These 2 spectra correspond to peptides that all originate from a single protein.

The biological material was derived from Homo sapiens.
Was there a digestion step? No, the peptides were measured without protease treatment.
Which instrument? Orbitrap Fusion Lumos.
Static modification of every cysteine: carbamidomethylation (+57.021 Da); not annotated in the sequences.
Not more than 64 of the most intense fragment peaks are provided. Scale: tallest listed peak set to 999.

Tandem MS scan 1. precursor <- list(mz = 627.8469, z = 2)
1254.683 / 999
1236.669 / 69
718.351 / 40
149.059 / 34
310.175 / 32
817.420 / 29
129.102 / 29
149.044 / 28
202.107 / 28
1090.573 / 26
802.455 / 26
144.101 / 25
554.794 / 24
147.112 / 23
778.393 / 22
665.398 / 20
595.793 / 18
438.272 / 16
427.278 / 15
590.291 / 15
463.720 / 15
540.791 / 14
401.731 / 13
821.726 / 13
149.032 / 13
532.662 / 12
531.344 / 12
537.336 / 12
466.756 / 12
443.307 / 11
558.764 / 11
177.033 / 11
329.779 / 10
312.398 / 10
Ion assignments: 147.112 [y1 +K]; 310.175 [y2 +Y]; 438.272 [y3 +K]; 537.336 [y4 +V]; 665.398 [y5 +Q]; 802.455 [y6 +H]; 401.731 [y6^2]; 590.291 [b5]; 718.351 [b6 +Q]; 817.420 [b7 +V]; 554.794 [b9^2 +KY]; 129.102 [y1-H2O]; 1090.573 [b9-H2O]; 1254.683 [prec]
Rank 1: (-17.03)-QVLEHQVKYK
How sure: secure, 99%

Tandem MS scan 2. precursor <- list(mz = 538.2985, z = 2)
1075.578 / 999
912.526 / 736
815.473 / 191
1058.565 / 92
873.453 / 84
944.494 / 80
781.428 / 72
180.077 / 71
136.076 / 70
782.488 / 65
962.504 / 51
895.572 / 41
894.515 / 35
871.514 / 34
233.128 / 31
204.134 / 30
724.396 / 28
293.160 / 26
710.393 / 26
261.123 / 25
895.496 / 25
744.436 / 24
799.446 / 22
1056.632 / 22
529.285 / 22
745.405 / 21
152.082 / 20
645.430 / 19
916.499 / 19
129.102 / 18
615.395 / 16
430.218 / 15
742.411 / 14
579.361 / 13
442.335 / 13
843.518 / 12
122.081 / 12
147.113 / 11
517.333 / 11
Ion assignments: 615.395 [y5]; 744.436 [y6 +E]; 815.473 [y7 +A]; 912.526 [y8 +P]; 261.123 [b2 +YP]; 745.405 [b6]; 873.453 [b7 +Q]; 944.494 [b8 +A]; 894.515 [y8-H2O]; 895.496 [y8-NH3]; 233.128 [a2]; 916.499 [a8]; 710.393 [internal PAERKQ]; 136.076 [imm(Y)]
Rank 1: YPAERKQAL
How sure: secure, 99%

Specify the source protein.
Exportin-T (XPOT, O43592).

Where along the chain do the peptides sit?
QVLEHQVKYK (58-67), YPAERKQAL (608-616).

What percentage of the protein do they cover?
Residue count: 19 covered of 962 total (2%).